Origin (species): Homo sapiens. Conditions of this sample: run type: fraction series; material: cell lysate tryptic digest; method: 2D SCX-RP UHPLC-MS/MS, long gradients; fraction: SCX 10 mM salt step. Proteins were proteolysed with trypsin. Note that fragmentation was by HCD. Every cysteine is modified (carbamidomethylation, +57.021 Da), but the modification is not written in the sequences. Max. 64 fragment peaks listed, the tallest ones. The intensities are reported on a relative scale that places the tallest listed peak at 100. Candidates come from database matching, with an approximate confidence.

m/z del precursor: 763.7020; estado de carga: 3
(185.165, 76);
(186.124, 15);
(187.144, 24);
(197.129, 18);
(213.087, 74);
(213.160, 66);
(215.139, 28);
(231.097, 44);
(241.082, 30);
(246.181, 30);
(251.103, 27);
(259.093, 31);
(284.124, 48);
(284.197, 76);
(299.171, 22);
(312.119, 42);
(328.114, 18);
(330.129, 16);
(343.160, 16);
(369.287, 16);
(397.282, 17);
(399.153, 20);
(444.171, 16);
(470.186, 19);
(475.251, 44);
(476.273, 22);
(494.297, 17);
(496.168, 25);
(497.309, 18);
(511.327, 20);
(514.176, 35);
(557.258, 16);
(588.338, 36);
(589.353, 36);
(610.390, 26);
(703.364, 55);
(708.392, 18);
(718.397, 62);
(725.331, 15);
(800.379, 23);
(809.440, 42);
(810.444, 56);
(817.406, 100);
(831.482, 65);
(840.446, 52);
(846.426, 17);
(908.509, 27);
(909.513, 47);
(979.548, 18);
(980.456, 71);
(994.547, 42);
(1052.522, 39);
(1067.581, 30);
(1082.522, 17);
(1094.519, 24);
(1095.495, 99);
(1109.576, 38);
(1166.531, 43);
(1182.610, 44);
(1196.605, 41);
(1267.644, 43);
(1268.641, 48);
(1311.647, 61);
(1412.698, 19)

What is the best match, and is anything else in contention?
#1 VIAINVDDPDAAN[+0.9840]YNDINDVK: 99%

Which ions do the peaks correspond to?
* 246.181 = y(2)
* 475.251 = y(4)
* 588.338 = y(5)
* 703.364 = y(6)
* 817.406 = y(7)
* 1095.495 = y(9)
* 1166.531 = y(10)
* 725.331 = y(13)++
* 213.160 = b(2)
* 284.197 = b(3)
* 397.282 = b(4)
* 511.327 = b(5)
* 610.390 = b(6)
* 840.446 = b(8)
* 1052.522 = b(10)
* 800.379 = y(7)-NH3
* 494.297 = b(5)-NH3
* 708.392 = b(7)-NH3
* 185.165 = a(2)
* 369.287 = a(4)
* 284.124 = int(PDA)
* 299.171 = int(AIN)
* 328.114 = int(DDP)
* 330.129 = int(VDD)
* 343.160 = int(NDI)
* 399.153 = int(DPDA)
* 444.171 = int(NVDD)
* 470.186 = int(PDAAN[+0.9840])

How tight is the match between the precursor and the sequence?
The calculated m/z equals 763.7009; accordingly, the error equals +1.5 ppm.

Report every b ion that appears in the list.
b2, b3, b4, b5, b6, b8 and b10.

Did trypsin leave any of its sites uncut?
Count: 0.